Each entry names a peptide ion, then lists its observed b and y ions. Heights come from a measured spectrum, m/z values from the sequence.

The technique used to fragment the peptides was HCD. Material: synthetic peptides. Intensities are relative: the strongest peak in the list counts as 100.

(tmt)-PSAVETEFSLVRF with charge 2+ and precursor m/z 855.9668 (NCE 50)
(166.086,6) "y1"
(322.187,16) "y2"
(414.255,61) "b2"
(421.256,5) "y3"
(485.292,100) "b3"
(534.340,3) "y4"
(584.361,72) "b4"
(621.372,22) "y5"
(713.403,59) "b5"
(768.440,14) "y6"
(814.451,24) "b6"
(897.483,5) "y7"
(943.493,29) "b7"
(998.531,3) "y8"
(1090.562,4) "b8"

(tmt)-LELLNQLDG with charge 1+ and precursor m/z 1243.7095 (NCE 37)
(343.254,24) "b1"
(472.297,100) "b2"
(585.381,64) "b3"
(698.465,31) "b4"
(812.508,26) "b5"
(940.567,14) "b6"
(1053.651,2) "b7"
(1168.677,3) "b8"

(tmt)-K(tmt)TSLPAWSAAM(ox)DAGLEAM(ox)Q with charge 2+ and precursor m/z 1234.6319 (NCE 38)
(147.076,15) "y1"
(294.112,40) "y2"
(365.149,13) "y3"
(587.428,35) "b1"
(688.476,17) "b2"
(700.919,43) "b9²⁺"
(736.437,63) "b10²⁺"
(775.508,45) "b3"
(809.955,12) "b11²⁺"
(867.468,34) "b12²⁺"
(888.592,100) "b4"
(902.987,12) "b13²⁺"
(931.498,18) "b14²⁺"
(985.645,5) "b5"
(988.040,3) "b15²⁺"
(1052.561,4) "b16²⁺"
(1056.682,36) "b6"
(1242.761,19) "b7"
(1329.793,15) "b8"
(1400.830,15) "b9"
(1471.867,14) "b10"

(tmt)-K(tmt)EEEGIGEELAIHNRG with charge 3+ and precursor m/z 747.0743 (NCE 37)
(232.140,9) "y2"
(242.125,7) "y4²⁺"
(294.218,7) "b1²⁺"
(334.185,4) "y6²⁺"
(346.183,23) "y3"
(358.739,30) "b2²⁺"
(423.260,43) "b3²⁺"
(483.242,40) "y4"
(487.782,52) "b4²⁺"
(516.292,89) "b5²⁺"
(572.834,27) "b6²⁺"
(587.428,14) "b1"
(596.326,32) "y5"
(601.345,33) "b7²⁺"
(665.866,51) "b8²⁺"
(667.363,42) "y6"
(730.388,100) "b9²⁺"
(780.448,31) "y7"
(786.930,33) "b10²⁺"
(822.448,36) "b11²⁺"
(845.513,11) "b3"
(878.990,5) "b12²⁺"
(909.490,21) "y8"
(974.556,6) "b4"
(1031.577,13) "b5"
(1038.533,11) "y9"
(1095.554,41) "y10"
(1144.661,5) "b6"
(1208.638,6) "y11"
(1265.660,17) "y12"
(1330.725,4) "b8"
(1394.702,6) "y13"

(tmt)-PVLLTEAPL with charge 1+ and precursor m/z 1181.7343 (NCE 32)
(229.155,6) "y2"
(300.192,1) "y3"
(327.223,2) "b1"
(426.291,58) "b2"
(539.375,90) "b3"
(652.460,75) "b4"
(753.507,44) "b5"
(882.550,100) "b6"
(953.587,84) "b7"
(1050.640,2) "b8"

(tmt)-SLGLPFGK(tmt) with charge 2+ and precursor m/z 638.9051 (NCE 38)
(317.202,26) "b1"
(339.213,3) "y4²⁺"
(376.276,9) "y1"
(430.286,17) "b2"
(433.297,19) "y2"
(487.308,53) "b3"
(580.366,9) "y3"
(600.392,56) "b4"
(677.418,100) "y4"
(697.445,2) "b5"
(790.502,6) "y5"
(844.513,4) "b6"
(847.524,14) "y6"
(901.534,2) "b7"
(960.608,7) "y7"

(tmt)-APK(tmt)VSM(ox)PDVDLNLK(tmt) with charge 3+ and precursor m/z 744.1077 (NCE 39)
(301.207,93) "b1"
(376.276,100) "y1"
(378.263,17) "b3²⁺"
(398.260,3) "b2"
(427.797,29) "b4²⁺"
(465.795,14) "y6²⁺"
(471.313,82) "b5²⁺"
(489.360,47) "y2"
(544.831,17) "b6²⁺"
(571.835,1) "y8²⁺"
(593.357,2) "b7²⁺"
(603.403,45) "y3"
(650.870,19) "b8²⁺"
(716.487,51) "y4"
(755.518,8) "b3"
(757.918,9) "b10²⁺"
(831.514,27) "y5"
(854.586,6) "b4"
(871.482,2) "b12²⁺"
(930.582,23) "y6"
(941.618,8) "b5"
(965.558,3) "y13²⁺"
(1045.609,5) "y7"
(1142.662,19) "y8"

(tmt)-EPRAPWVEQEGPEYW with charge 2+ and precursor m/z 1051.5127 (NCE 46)
(205.097,27) "y1"
(359.213,100) "b1"
(368.160,11) "y2"
(456.266,5) "b2"
(533.306,9) "b7²⁺"
(597.827,21) "b8²⁺"
(612.367,22) "b3"
(661.856,13) "b9²⁺"
(683.404,4) "b4"
(726.378,6) "b10²⁺"
(754.888,5) "b11²⁺"
(966.536,6) "b6"
(1194.647,6) "b8"

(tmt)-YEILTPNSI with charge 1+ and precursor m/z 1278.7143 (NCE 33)
(333.177,1) "y3"
(393.234,15) "b1"
(430.230,12) "y4"
(522.276,79) "b2"
(531.277,6) "y5"
(635.360,78) "b3"
(748.444,100) "b4"
(849.492,96) "b5"
(1060.588,4) "b7"
(1147.620,3) "b8"

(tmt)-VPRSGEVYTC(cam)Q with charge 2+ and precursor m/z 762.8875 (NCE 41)
(147.076,34) "y1"
(307.107,42) "y2"
(329.239,88) "b1"
(363.727,3) "b5²⁺"
(408.155,5) "y3"
(426.291,3) "b2"
(428.248,100) "b6²⁺"
(477.782,19) "b7²⁺"
(559.314,27) "b8²⁺"
(571.218,2) "y4"
(582.393,4) "b3"
(609.838,12) "b9²⁺"
(689.853,5) "b10²⁺"
(726.446,4) "b5"
(855.489,77) "b6"
(954.557,28) "b7"
(1117.620,9) "b8"
(1196.536,43) "y10"
(1218.668,6) "b9"